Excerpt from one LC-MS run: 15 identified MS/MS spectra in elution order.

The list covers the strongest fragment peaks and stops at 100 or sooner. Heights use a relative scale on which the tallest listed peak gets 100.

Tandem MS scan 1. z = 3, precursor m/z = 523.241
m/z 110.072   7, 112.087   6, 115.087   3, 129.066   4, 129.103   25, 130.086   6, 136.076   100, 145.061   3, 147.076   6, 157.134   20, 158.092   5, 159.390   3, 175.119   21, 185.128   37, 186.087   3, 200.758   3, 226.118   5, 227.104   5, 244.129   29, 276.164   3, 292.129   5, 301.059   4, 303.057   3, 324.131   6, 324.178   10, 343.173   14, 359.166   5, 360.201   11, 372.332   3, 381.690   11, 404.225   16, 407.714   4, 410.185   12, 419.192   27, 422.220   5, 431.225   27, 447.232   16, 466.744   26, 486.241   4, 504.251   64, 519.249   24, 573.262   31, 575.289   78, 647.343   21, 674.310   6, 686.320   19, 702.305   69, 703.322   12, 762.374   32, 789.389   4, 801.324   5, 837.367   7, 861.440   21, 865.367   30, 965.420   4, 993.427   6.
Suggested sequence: SDRVDEYQAGSGQR
Assignment confidence: 0.99
Protein: Outer membrane protein, OMP85 family (MXAN_2323, Q1D9Y0)
Residues: 205-218
Observed mass: 1566.701 Da
Order not shown by the fragments: S1-R3, V4-D5, G12-Q13
Peak labels: 136.076 (imm Y), 575.289 (y6), 702.305 (b6), 504.251 (y5), 573.262 (b5), 865.367 (b7), 175.119 (y1), 686.320 (y7-NH3), 447.232 (y4), 343.173 (y3-NH3), 360.201 (y3), 993.427 (b8), 674.310 (a6), 112.087 (imm R-NH3), 359.166 (b3), 158.092 (y1-NH3), 292.129 (YQ internal), 129.066 (AG internal), 486.241 (y5-H2O), 145.061 (GS internal), 186.087 (GQ internal)

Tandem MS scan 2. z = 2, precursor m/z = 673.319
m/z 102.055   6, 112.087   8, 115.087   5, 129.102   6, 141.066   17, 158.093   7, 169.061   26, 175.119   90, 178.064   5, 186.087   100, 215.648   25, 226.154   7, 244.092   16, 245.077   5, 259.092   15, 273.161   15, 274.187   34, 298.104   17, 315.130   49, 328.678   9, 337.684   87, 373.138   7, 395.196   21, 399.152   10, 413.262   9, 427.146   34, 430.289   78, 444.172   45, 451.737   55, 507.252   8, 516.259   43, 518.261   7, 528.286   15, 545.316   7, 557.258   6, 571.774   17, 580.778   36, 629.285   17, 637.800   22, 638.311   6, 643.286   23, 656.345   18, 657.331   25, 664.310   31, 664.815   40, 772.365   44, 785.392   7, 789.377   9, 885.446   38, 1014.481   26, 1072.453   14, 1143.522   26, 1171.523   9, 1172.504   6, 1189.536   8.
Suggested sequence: ANEEIDEDRVR
Assignment confidence: 0.99
Protein: DNA-directed RNA polymerase subunit beta' (rpoC, Q1D7U2)
Residues: 851-861
Observed mass: 1344.623 Da
Order not shown by the fragments: none
Peak labels: 186.087 (b2), 175.119 (y1), 337.684 (y5^2), 430.289 (y3), 451.737 (y7^2), 315.130 (b3), 444.172 (b4), 772.365 (y6-NH3), 516.259 (y8^2), 664.815 (prec-H2O^2 isotope), 885.446 (y7-NH3), 580.778 (y9^2), 274.187 (y2), 427.146 (b4-NH3), 664.310 (prec-H2O^2), 1143.522 (y9-NH3), 169.061 (b2-NH3), 1014.481 (y8-NH3), 657.331 (y5-NH3), 637.800 (y10^2), 395.196 (y6^2), 656.345 (y5-H2O), 298.104 (b3-NH3), 571.774 (y9-H2O^2), 629.285 (y10-NH3^2), 244.092 (NE internal), 259.092 (EE internal), 528.286 (y4-NH3), 1072.453 (b9), 413.262 (y3-NH3), 1171.523 (b10), 328.678 (y5-H2O^2), 112.087 (imm R-NH3), 507.252 (y8-H2O^2), 373.138 (NEE internal), 158.093 (a2), 545.316 (y4), 557.258 (b5), 102.055 (imm E), 245.077 (DE internal)

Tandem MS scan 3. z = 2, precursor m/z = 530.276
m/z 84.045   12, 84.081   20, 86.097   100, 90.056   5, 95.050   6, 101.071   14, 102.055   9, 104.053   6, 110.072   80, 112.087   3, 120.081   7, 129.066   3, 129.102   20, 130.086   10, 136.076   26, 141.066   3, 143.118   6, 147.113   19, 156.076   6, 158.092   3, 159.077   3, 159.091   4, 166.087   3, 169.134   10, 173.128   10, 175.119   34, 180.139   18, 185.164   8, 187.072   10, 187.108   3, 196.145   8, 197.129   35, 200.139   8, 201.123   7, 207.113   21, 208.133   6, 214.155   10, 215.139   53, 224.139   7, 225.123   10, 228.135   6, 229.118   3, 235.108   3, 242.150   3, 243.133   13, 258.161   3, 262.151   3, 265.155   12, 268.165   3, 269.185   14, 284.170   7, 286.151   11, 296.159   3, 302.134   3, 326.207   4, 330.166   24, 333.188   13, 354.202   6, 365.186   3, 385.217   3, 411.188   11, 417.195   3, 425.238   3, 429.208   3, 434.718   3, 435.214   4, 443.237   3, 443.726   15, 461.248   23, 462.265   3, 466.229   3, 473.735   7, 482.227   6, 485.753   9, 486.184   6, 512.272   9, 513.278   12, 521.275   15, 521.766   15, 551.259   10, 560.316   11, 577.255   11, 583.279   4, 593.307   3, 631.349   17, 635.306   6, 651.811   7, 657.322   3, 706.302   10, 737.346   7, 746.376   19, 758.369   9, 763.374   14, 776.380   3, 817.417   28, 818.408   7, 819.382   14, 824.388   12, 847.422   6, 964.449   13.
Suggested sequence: ELADAVQGTR
Assignment confidence: 0.99
Protein: DUF3137 domain-containing protein (MXAN_0957, Q1DDQ5)
Residues: 211-220
Observed mass: 1058.537 Da
Order not shown by the fragments: E1-L2, G8-T9
Peak labels: 86.097 (imm L/I), 215.139 (a2), 175.119 (y1), 817.417 (y8), 461.248 (y4), 746.376 (y7), 631.349 (y6), 521.766 (prec-NH3^2), 521.275 (prec-H2O^2), 101.071 (imm Q), 333.188 (y3), 243.133 (b2), 84.045 (imm E-H2O), 411.188 (b4-H2O), 560.316 (y5), 225.123 (b2-H2O), 102.055 (a1), 482.227 (b5-H2O), 112.087 (imm R-NH3), 158.092 (y1-NH3), 443.237 (y4-H2O), 296.159 (b3-H2O)

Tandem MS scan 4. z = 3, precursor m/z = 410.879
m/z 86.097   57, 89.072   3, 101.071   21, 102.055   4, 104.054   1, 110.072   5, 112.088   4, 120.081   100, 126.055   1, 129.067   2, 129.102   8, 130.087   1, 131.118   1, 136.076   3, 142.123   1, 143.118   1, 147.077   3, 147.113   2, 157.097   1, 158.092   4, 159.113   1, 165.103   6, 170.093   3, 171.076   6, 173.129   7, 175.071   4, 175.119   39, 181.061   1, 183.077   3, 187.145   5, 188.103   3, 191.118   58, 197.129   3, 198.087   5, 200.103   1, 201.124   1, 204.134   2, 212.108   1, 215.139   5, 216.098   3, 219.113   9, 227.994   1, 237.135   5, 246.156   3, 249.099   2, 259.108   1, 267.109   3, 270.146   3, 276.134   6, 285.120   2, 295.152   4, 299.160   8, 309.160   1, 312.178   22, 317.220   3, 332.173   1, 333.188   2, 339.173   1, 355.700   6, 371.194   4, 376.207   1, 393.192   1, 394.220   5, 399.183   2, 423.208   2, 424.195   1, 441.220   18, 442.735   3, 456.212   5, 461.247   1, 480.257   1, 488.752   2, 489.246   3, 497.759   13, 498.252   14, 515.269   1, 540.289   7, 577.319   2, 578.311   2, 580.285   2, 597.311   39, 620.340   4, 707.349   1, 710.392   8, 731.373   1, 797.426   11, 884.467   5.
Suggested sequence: AFQSSLGVEHR
Assignment confidence: 0.99
Protein: TonB family protein (MXAN_0821, Q1DE39)
Residues: 676-686
Observed mass: 1229.615 Da
Order not shown by the fragments: A1-F2
Peak labels: 120.081 (imm F), 191.118 (a2), 86.097 (imm L/I), 597.311 (y5), 175.119 (y1), 312.178 (y2), 101.071 (imm Q), 441.220 (y3), 498.252 (y9-NH3^2), 497.759 (y9-H2O^2), 797.426 (y7), 219.113 (b2), 129.102 (GV-CO internal), 710.392 (y6), 299.160 (y5^2), 540.289 (y4), 173.129 (SL-CO internal), 355.700 (y6^2), 276.134 (FQ internal), 884.467 (y8), 110.072 (imm H), 198.087 (QS-H2O internal), 295.152 (y2-NH3), 102.055 (imm E), 112.088 (imm R-NH3), 175.071 (SS internal), 158.092 (y1-NH3), 267.109 (EH internal), 147.077 (SS-CO internal), 188.103 (QS-CO internal), 216.098 (QS internal), 442.735 (y8^2), 423.208 (y3-H2O), 249.099 (EH-H2O internal), 157.097 (GV internal), 212.108 (y3-H2O^2), 201.124 (SL internal), 424.195 (y3-NH3)

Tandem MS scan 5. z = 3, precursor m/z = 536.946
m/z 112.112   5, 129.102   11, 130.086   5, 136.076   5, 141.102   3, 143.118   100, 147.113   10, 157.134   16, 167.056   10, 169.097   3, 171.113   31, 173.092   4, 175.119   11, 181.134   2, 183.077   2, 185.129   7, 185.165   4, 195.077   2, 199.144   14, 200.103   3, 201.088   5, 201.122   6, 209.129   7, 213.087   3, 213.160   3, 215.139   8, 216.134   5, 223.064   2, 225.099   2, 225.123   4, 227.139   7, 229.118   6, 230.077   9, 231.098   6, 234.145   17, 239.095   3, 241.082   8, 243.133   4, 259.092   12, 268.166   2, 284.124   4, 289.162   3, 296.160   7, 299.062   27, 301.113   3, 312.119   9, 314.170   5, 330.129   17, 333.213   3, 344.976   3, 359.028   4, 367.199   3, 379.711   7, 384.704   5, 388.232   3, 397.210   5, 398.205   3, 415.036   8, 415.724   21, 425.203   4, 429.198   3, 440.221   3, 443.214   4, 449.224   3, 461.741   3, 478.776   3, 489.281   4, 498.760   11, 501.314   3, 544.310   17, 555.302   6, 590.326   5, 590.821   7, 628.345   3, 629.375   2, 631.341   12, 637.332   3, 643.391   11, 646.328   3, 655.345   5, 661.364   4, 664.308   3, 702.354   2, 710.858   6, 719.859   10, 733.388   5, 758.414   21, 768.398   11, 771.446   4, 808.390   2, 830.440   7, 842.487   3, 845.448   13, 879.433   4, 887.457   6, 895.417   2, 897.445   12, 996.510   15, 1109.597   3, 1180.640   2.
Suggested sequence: AVEEAIVEHSPNVSK
Assignment confidence: 0.99
Protein: MotA/TolQ/ExbB proton channel family protein (MXAN_3003, Q1D811)
Residues: 135-149
Observed mass: 1607.816 Da
Order not shown by the fragments: A1-V2, P11-N12
Peak labels: 143.118 (a2), 171.113 (b2), 330.129 (EEA internal), 234.145 (y2), 544.310 (y5), 157.134 (AI-CO internal), 996.510 (y9), 897.445 (y8), 631.341 (y6), 259.092 (EE internal), 768.398 (y7), 129.102 (y1-H2O), 498.760 (y9^2), 147.113 (y1), 719.859 (y13^2), 312.119 (EEA-H2O internal), 241.082 (EE-H2O internal), 590.821 (y11^2), 185.129 (AI internal), 296.160 (EAI-H2O internal), 710.858 (y13-H2O^2), 555.302 (y10^2), 231.098 (EE-CO internal), 201.122 (VE-CO internal), 229.118 (VE internal), 130.086 (y1-NH3), 201.088 (EA internal), 655.345 (y12^2), 314.170 (EAI internal), 384.704 (y7^2), 216.134 (y2-H2O), 173.092 (EA-CO internal), 185.165 (IV-CO internal), 879.433 (y8-H2O), 443.214 (EEAI internal), 449.224 (y8^2), 440.221 (y8-H2O^2), 213.160 (IV internal), 398.205 (SPNV internal), 429.198 (b4), 1109.597 (y10), 333.213 (y3), 183.077 (EA-H2O internal), 1180.640 (y11), 225.099 (HS internal)

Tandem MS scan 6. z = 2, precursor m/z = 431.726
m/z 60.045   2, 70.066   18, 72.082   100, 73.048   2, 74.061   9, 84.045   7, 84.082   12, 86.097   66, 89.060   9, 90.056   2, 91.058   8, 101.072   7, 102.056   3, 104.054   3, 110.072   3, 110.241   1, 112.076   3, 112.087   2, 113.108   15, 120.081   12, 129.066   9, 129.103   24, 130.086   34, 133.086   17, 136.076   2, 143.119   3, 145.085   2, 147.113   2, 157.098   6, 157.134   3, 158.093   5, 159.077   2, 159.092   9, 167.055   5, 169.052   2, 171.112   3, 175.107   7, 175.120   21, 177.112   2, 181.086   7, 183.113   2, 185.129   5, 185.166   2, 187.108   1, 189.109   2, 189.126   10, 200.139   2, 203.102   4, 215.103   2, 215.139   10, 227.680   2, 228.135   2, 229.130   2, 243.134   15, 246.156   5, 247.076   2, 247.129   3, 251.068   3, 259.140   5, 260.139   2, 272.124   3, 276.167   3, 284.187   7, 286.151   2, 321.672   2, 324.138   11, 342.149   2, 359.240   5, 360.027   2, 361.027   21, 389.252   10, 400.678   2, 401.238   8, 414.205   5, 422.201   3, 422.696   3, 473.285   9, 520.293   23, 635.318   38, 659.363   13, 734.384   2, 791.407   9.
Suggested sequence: AGVDMLTR
Assignment confidence: 0.99
Protein: Oxidoreductase, short chain dehydrogenase/reductase family (MXAN_5838, Q1D048)
Residues: 165-172
Observed mass: 861.437 Da
Order not shown by the fragments: none
Peak labels: 72.082 (imm V), 86.097 (imm L/I), 635.318 (y5), 129.103 (GV-CO internal), 520.293 (y4), 175.120 (y1), 389.252 (y3), 215.139 (LT internal), 129.066 (b2), 791.407 (y7), 74.061 (imm T), 101.072 (a2), 157.098 (GV internal), 259.140 (y2-NH3), 158.093 (y1-NH3), 276.167 (y2), 272.124 (GVD internal), 104.054 (imm M), 215.103 (VD internal), 734.384 (y6), 112.087 (imm R-NH3), 228.135 (b3), 200.139 (a3), 247.076 (DM internal), 187.108 (VD-CO internal)

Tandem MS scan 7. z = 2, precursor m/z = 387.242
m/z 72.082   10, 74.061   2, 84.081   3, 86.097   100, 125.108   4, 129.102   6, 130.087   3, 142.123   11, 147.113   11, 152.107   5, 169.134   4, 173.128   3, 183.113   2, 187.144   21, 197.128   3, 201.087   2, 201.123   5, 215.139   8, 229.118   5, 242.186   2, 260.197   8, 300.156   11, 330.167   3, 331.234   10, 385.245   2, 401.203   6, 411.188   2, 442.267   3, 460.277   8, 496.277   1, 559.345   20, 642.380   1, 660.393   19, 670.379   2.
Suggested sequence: LTVEALK
Assignment confidence: 0.99
Protein: Cyclic nucleotide-binding domain protein (MXAN_6248, Q1CYZ6)
Residues: 286-292
Observed mass: 772.469 Da
Order not shown by the fragments: none
Peak labels: 86.097 (imm L/I), 187.144 (a2), 559.345 (y5), 660.393 (y6), 147.113 (y1), 300.156 (VEA internal), 72.082 (imm V), 331.234 (y3), 460.277 (y4), 260.197 (y2), 215.139 (b2), 129.102 (y1-H2O), 401.203 (TVEA internal), 229.118 (VE internal), 201.123 (TV internal), 173.128 (TV-CO internal), 330.167 (TVE internal), 130.087 (y1-NH3), 442.267 (y4-H2O), 197.128 (b2-H2O), 84.081 (imm K-NH3), 74.061 (imm T), 183.113 (TV-H2O internal), 201.087 (EA internal), 242.186 (y2-H2O), 642.380 (y6-H2O), 496.277 (b5-H2O)

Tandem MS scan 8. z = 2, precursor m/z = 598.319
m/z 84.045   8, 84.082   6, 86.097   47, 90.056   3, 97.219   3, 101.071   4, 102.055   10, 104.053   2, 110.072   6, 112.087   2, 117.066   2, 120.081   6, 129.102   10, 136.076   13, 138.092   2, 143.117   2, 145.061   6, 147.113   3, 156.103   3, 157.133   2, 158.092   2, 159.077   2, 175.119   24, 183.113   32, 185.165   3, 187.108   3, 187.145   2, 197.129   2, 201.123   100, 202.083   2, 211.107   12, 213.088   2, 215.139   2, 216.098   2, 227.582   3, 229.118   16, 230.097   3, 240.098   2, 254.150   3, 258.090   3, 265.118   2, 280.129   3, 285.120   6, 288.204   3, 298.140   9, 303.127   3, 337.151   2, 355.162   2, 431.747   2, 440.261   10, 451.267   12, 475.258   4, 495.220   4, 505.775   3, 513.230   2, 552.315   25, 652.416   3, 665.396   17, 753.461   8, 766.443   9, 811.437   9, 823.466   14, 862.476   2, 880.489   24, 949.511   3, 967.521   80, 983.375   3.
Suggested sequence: EVSGGTLTYLR
Assignment confidence: 0.99
Protein: Uncharacterized protein (MXAN_0144, Q1DFZ6)
Residues: 166-176
Observed mass: 1194.623 Da
Order not shown by the fragments: E1-V2
Peak labels: 201.123 (a2), 967.521 (y9), 86.097 (imm L/I), 552.315 (y4), 880.489 (y8), 175.119 (y1), 665.396 (y5), 229.118 (b2), 823.466 (y7), 136.076 (imm Y), 211.107 (b2-H2O), 451.267 (y3), 102.055 (a1), 766.443 (y6), 298.140 (b3-H2O), 84.045 (imm E-H2O), 145.061 (SG internal), 475.258 (y9-H2O^2), 949.511 (y9-H2O), 288.204 (y2), 303.127 (SGGT internal), 187.108 (VS internal), 862.476 (y8-H2O), 431.747 (y8-H2O^2), 513.230 (b6-H2O), 117.066 (SG-CO internal), 265.118 (TY internal), 158.092 (y1-NH3), 216.098 (GGT internal), 355.162 (b4-H2O), 159.077 (GT internal), 215.139 (TL internal), 202.083 (SGG internal), 112.087 (imm R-NH3), 197.129 (TL-H2O internal), 187.145 (TL-CO internal)

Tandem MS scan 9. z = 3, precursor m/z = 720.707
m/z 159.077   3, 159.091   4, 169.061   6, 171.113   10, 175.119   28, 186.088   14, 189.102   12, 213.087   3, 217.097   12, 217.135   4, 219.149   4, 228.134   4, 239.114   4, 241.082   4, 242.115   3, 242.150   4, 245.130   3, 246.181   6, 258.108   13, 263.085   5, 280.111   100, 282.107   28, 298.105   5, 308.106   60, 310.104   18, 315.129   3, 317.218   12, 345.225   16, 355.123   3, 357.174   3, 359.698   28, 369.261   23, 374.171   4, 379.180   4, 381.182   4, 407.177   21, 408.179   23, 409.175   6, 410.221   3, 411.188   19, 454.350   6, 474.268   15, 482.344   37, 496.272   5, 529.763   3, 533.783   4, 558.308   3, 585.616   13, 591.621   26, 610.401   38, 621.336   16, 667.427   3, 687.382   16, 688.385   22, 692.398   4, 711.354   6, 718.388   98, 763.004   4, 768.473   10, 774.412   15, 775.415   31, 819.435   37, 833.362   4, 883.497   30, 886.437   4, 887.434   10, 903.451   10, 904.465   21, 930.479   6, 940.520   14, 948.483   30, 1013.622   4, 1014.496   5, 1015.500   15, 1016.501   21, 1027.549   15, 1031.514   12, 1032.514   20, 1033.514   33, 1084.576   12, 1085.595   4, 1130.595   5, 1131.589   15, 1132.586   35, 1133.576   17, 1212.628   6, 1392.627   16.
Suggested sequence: RLVIQGTDGSGQETPFEAVR
Assignment confidence: 0.99
Protein: Lipoprotein (MXAN_3992, Q1D5A1)
Residues: 169-188
Observed mass: 2159.099 Da
Order not shown by the fragments: R1-V3, A18-V19
Peak labels: 718.388 (y6), 610.401 (b5), 482.344 (b4), 819.435 (y7), 883.497 (b8), 948.483 (y8), 175.119 (y1), 359.698 (y6^2), 369.261 (b3), 621.336 (y5), 1392.627 (y13), 345.225 (y3), 1027.549 (b10), 474.268 (y4), 940.520 (b9), 1084.576 (b11), 768.473 (b7), 887.434 (y17-H2O^2), 1212.628 (b12), 454.350 (a4), 930.479 (y8-H2O), 374.171 (PFE internal), 533.783 (b11-H2O^2), 529.763 (y9-H2O^2), 667.427 (b6), 410.221 (y7^2), 315.129 (GQE internal)

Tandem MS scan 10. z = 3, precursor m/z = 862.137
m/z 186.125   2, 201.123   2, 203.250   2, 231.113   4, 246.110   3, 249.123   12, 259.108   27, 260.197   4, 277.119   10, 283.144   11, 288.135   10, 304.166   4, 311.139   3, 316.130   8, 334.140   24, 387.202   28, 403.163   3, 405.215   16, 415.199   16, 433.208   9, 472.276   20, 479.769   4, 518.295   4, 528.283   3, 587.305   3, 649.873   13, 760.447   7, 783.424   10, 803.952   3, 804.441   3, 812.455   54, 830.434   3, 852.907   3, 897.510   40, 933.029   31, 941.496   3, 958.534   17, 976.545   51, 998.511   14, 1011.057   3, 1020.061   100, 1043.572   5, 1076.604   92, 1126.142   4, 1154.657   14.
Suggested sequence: EFGVLSSAAVPVEVRPGEHHLVVR
Assignment confidence: 0.90
Protein: PEGA domain-containing protein (MXAN_5738, Q1D0E8)
Residues: 103-126
Observed mass: 2583.389 Da
Order not shown by the fragments: E1-F2, A9-V10, P11-E13, V14-R15, P16-E18, H19-R24
Peak labels: 1020.061 (y19^2), 1076.604 (y20^2), 812.455 (y14^2), 976.545 (y18^2), 897.510 (y16^2), 933.029 (y17^2), 259.108 (b2-H2O), 334.140 (b3), 405.215 (a4), 415.199 (b4-H2O), 1154.657 (y22^2), 649.873 (y11^2), 249.123 (a2), 277.119 (b2), 433.208 (b4), 316.130 (b3-H2O), 760.447 (y6), 1043.572 (y9), 304.166 (FGV internal), 1126.142 (y21^2), 803.952 (y14-NH3^2), 1011.057 (y19-H2O^2), 246.110 (SSA internal), 528.283 (b5-H2O), 201.123 (LS internal)

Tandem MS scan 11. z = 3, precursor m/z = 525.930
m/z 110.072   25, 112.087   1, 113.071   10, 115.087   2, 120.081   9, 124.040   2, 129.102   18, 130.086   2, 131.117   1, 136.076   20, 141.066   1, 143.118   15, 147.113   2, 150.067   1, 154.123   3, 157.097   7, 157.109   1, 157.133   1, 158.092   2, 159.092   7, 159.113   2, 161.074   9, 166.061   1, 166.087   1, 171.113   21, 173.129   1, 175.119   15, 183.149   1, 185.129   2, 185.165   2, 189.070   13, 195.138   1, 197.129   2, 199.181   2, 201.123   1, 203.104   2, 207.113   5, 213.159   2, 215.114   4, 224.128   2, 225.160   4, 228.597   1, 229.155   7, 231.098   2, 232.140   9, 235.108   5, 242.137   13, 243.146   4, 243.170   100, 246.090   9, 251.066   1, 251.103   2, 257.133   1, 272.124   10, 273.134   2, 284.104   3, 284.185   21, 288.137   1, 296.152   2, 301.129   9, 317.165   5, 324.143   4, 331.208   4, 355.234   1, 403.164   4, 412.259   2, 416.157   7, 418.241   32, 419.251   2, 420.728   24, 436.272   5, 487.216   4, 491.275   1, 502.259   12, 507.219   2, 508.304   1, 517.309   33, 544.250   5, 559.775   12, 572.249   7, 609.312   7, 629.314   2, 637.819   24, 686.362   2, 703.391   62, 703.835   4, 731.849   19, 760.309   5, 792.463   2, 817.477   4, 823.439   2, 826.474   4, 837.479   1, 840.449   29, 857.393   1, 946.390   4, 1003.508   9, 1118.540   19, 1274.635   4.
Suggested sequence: LGMGVDYHWVSVGR
Assignment confidence: 0.99
Protein: PorV/PorQ family protein (MXAN_1424, Q1DCE2)
Residues: 92-105
Observed mass: 1574.768 Da
Order not shown by the fragments: none
Peak labels: 703.391 (y6), 517.309 (y5), 418.241 (y4), 840.449 (y7), 110.072 (imm H), 637.819 (y11^2), 420.728 (y7^2), 171.113 (b2), 136.076 (imm Y), 1118.540 (y9), 731.849 (y13^2), 129.102 (GV-CO internal), 175.119 (y1), 143.118 (a2), 189.070 (GM internal), 502.259 (y8^2), 559.775 (y9^2), 272.124 (GVD internal), 1003.508 (y8), 161.074 (GM-CO internal), 301.129 (YH internal), 232.140 (y2), 246.090 (GMG internal), 416.157 (DYH internal), 159.092 (imm W), 157.097 (GV internal), 609.312 (y10^2), 215.114 (y2-NH3), 403.164 (MGVD internal), 331.208 (y3), 1274.635 (y11), 324.143 (HW internal), 273.134 (YH-CO internal), 158.092 (y1-NH3), 296.152 (HW-CO internal), 686.362 (y6-NH3), 112.087 (imm R-NH3), 288.137 (MGV internal), 157.109 (y1-H2O)

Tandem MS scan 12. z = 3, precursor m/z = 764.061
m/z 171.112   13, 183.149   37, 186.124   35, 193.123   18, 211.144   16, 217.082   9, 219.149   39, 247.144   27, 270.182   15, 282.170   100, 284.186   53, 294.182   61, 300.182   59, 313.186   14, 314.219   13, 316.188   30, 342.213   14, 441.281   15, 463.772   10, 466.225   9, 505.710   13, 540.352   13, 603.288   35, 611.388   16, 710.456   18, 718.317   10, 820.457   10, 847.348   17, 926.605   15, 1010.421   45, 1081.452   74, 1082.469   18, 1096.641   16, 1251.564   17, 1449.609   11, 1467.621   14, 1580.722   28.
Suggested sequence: GKGVVVAVLDTGIAYEDHGDFK
Assignment confidence: 0.99
Protein: Peptidase, S8A (Subtilisin) subfamily (MXAN_3285, Q1D789)
Residues: 147-168
Observed mass: 2289.161 Da
Order not shown by the fragments: G1-K2, G3-V4, D10-T11, G19-D20, F21-K22
Peak labels: 1081.452 (y9), 294.182 (y2), 1010.421 (y8), 186.124 (b2), 603.288 (y5), 1580.722 (y14), 710.456 (b8), 1251.564 (y11), 847.348 (y7), 1096.641 (b12), 611.388 (b7), 441.281 (b5), 270.182 (VVA internal), 1467.621 (y13), 342.213 (b4), 505.710 (y8^2), 540.352 (b6), 171.112 (VA internal), 314.219 (a4), 1449.609 (y13-H2O), 718.317 (y6), 466.225 (y4), 217.082 (DT internal)

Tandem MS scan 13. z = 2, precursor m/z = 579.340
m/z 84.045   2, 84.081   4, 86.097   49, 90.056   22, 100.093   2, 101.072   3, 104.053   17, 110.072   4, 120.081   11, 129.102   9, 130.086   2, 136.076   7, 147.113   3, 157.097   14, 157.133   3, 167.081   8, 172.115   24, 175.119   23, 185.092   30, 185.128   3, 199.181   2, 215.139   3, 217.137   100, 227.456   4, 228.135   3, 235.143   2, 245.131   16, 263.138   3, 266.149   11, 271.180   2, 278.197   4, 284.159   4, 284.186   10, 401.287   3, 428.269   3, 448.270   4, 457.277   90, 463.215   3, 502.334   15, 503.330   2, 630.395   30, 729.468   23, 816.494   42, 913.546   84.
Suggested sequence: MLPSVQTLLR
Assignment confidence: 0.99
Protein: DNA-binding protein (MXAN_4480, Q1D3X4)
Residues: 91-100
Observed mass: 1156.665 Da
Order not shown by the fragments: M1-L2
Peak labels: 217.137 (a2), 457.277 (y8^2), 913.546 (y8), 86.097 (imm L/I), 816.494 (y7), 630.395 (y5), 185.092 (PS internal), 729.468 (y6), 175.119 (y1), 104.053 (imm M), 245.131 (b2), 502.334 (y4), 157.097 (PS-CO internal), 266.149 (PSV-H2O internal), 167.081 (PS-H2O internal), 284.159 (PSV internal), 448.270 (y8-H2O^2), 401.287 (y3), 215.139 (TL internal), 101.072 (imm Q), 228.135 (VQ internal), 271.180 (y2-NH3), 84.045 (imm Q-NH3)

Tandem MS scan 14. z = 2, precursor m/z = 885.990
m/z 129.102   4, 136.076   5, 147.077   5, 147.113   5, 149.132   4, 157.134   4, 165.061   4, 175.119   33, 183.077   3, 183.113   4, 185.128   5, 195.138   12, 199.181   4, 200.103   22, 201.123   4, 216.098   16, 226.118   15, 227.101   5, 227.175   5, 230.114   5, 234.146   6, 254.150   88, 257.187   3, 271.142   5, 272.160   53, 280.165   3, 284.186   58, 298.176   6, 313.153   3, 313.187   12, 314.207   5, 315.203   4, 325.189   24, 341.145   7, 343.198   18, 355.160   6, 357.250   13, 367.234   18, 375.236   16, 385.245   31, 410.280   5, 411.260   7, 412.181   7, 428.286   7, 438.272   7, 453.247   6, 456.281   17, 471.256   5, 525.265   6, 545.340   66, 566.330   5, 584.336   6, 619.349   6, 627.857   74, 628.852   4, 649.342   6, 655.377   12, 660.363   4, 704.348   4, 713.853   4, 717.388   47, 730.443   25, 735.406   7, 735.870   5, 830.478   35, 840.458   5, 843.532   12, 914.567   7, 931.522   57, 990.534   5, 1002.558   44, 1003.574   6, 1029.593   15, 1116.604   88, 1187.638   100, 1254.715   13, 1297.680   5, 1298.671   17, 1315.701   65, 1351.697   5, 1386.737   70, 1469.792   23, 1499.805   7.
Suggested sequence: ASLLAQANATLGDGLTVR
Assignment confidence: 0.98
Protein: TonB-dependent receptor (MXAN_7331, Q1CVX9)
Residues: 330-347
Observed mass: 1769.965 Da
Order not shown by the fragments: A1-L3, G14-L15, T16-V17
Peak labels: 1187.638 (y12), 1116.604 (y11), 254.150 (b3-H2O), 1386.737 (y14), 545.340 (y5), 1315.701 (y13), 931.522 (y9), 272.160 (b3), 717.388 (y7), 1002.558 (y10), 830.478 (y8), 175.119 (y1), 385.245 (b4), 200.103 (AQ internal), 367.234 (b4-H2O), 343.198 (ATLG internal), 1298.671 (y13-NH3), 456.281 (b5), 375.236 (y3), 357.250 (a4), 655.377 (b7), 313.187 (LAQ internal), 438.272 (b5-H2O), 1499.805 (y15), 428.286 (a5), 584.336 (b6), 649.342 (y13-H2O^2), 185.128 (LA internal), 840.458 (b9), 566.330 (b6-H2O), 314.207 (SLL internal), 227.175 (LL internal), 271.142 (AQA internal), 1297.680 (y13-H2O), 201.123 (SL internal), 157.134 (LA-CO internal), 660.363 (y6), 199.181 (LL-CO internal), 183.113 (SL-H2O internal)

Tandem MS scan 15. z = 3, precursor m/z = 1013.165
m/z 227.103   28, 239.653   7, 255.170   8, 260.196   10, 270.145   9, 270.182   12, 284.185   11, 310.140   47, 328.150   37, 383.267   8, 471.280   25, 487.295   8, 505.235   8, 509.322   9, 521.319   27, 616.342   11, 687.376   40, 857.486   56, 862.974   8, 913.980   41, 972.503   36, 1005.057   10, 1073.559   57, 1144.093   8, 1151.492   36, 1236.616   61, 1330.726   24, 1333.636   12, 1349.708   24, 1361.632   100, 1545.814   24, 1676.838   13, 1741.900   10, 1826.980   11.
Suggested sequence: STVDYADRNEPLPETLYTDGLAELQAR
Assignment confidence: 0.90
Protein: Uncharacterized protein (MXAN_1651, Q1DBS0)
Residues: 296-322
Observed mass: 3036.473 Da
Order not shown by the fragments: S1-E10, P11-L12, P13-T15, G20-L21, L24-R27
Peak labels: 1361.632 (b12), 1236.616 (y11), 1073.559 (y10), 857.486 (y8), 310.140 (PET-H2O internal), 687.376 (y6), 328.150 (PET internal), 972.503 (y9), 1151.492 (b10), 227.103 (EP internal), 1349.708 (y12), 1676.838 (y15), 1333.636 (a12), 616.342 (y5), 270.145 (b3-H2O), 487.295 (y4)

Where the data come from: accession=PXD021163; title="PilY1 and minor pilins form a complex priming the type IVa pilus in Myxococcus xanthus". Taxon: Myxococcus xanthus DK 1622. Proteolysis was carried out with trypsin. The experiment used Q Exactive as its mass spectrometer.